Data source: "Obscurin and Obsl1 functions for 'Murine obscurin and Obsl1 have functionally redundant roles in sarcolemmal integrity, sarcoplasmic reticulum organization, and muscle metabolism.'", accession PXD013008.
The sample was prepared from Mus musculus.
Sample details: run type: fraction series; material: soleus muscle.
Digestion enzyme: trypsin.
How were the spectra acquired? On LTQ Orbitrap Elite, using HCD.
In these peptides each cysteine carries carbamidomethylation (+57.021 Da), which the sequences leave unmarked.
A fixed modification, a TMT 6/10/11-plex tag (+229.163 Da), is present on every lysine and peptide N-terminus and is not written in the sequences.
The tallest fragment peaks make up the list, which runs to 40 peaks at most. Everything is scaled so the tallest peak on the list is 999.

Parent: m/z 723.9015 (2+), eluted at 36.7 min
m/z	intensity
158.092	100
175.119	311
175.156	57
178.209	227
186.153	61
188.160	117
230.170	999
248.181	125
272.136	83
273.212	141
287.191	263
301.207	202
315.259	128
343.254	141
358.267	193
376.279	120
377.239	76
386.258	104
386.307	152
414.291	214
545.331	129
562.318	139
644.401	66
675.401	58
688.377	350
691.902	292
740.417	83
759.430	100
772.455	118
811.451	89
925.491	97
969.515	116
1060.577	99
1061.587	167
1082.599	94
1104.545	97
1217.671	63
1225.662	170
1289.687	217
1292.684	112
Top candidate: IAMVDGTQINR - confident
Modified residues: only the fixed ones | Chemical formula: C58[13C]4H108N17[15N]O19S | Calculated monoisotopic mass: 1445.7863 Da | Backbone bonds with an ion: 6 of 10 | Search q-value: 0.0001 | Species: Mus musculus | Precursor neutral mass: 1445.788 Da
Fragment assignments:
175.119  y1
688.377  y6
1104.545  y10
343.254  b1
414.291  b2
545.331  b3
644.401  b4
759.430  b5
158.092  y1-NH3
272.136  y2-NH3
315.259  a1
230.170  cleaved tag